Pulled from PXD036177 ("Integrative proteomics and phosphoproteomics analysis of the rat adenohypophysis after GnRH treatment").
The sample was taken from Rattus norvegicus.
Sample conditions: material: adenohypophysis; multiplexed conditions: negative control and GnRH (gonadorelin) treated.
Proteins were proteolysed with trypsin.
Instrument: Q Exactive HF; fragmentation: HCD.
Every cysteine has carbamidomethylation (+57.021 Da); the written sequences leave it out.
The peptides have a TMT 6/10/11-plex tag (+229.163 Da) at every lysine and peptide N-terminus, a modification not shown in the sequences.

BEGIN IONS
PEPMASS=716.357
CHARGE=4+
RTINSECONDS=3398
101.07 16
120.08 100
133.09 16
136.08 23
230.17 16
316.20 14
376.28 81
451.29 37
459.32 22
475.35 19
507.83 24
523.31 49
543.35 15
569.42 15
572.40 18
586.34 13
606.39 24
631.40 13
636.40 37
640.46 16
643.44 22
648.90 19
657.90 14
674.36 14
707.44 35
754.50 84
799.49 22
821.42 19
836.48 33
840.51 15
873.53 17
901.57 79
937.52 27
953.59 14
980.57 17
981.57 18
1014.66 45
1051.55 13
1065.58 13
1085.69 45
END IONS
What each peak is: imm. F (120.08); intact tag (230.17); y1 (376.28); y3 (606.39); b4 (674.36); b5 (821.42); y7 (1065.58)
Best candidate: SIEDFLSCLDSATEACDIMVK - 0.90
Modifications: only the fixed ones; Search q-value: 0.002; Precursor neutral mass: 2861.399 Da; Order not shown by the fragments: S1-D4, L6-E14, A15-I18, M19-V20